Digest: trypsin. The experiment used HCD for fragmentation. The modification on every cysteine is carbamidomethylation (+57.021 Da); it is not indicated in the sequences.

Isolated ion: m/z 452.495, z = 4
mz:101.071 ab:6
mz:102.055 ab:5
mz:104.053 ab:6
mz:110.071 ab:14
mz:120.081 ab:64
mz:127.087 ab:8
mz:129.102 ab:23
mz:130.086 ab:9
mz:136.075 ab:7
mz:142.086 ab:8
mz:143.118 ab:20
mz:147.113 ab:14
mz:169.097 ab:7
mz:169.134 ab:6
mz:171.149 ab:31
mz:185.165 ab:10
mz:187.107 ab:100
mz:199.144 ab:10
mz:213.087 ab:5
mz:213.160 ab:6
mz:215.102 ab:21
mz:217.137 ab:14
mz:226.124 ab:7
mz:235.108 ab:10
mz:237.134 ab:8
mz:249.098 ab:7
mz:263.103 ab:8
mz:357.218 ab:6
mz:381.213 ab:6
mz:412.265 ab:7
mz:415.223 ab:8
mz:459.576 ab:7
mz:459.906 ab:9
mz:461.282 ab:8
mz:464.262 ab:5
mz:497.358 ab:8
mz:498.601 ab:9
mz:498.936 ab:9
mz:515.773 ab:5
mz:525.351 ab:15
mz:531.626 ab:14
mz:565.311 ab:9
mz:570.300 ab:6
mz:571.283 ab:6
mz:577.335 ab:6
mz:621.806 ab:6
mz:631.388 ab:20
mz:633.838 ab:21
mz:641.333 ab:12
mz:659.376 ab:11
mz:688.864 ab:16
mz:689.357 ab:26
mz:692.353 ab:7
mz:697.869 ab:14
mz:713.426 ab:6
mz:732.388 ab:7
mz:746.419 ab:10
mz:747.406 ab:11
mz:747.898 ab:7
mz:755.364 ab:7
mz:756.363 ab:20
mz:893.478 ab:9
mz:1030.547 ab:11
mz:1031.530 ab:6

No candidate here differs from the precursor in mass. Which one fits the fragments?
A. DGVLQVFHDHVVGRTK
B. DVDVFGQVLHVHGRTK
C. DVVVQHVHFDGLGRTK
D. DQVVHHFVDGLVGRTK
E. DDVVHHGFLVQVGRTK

Best fit: C
Ion matches (b and y): 2 for A, 4 for B, 14 for C, 2 for D and 3 for E.

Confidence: 99%
Annotated peaks:
- imm(Q), 101.07
- imm(H), 110.07
- imm(F), 120.08
- y1-H2O+, 129.10
- y1-NH3+, 130.09
- y1+, 147.11
- internal VV-CO, 171.15
- a2+, 187.11
- internal VV, 199.14
- b2+, 215.10
- internal FD-CO, 235.11
- internal HV, 237.13
- internal FD, 263.10
- y4+, 461.28
- internal VVQH, 464.26
- y13+++, 498.60
- y13+++ isotope, 498.94
- y9++, 515.77
- y14+++, 531.63
- y10++, 565.31
- y6+, 631.39
- y11++, 633.84
- y12-H2O++, 688.86
- y12-NH3++, 689.36
- y12++, 697.87
- y7+, 746.42
- y13++, 747.41
- y8+, 893.48
- y9+, 1030.55